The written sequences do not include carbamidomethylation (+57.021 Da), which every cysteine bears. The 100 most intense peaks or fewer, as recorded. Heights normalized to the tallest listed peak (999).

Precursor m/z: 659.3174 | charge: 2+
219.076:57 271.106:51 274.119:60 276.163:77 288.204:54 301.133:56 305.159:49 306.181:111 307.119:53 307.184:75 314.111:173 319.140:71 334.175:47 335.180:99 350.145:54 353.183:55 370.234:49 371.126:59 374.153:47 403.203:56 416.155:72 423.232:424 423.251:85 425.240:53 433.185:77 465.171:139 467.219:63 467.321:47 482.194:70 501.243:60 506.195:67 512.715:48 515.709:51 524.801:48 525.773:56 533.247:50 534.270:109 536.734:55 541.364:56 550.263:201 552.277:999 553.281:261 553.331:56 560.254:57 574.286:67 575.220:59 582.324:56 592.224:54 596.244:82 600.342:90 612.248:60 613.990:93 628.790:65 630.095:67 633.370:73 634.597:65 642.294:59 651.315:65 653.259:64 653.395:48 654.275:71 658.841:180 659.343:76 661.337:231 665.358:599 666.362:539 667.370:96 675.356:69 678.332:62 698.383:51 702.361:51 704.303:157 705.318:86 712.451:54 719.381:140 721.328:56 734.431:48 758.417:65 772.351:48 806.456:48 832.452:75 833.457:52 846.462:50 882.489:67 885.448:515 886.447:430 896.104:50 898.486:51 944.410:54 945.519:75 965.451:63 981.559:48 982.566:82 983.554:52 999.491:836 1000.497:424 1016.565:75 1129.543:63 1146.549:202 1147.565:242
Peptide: no reliable match
Observed mass: 1316.620 Da

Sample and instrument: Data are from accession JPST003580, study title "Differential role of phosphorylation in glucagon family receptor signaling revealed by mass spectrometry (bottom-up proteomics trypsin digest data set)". The analysed material came from Homo sapiens. The sample: strain: FreeStyle 293-F; material: cells; treatment: glucagon (1-29); dose: 1 µM; time: 10 min. Proteolysis: trypsin.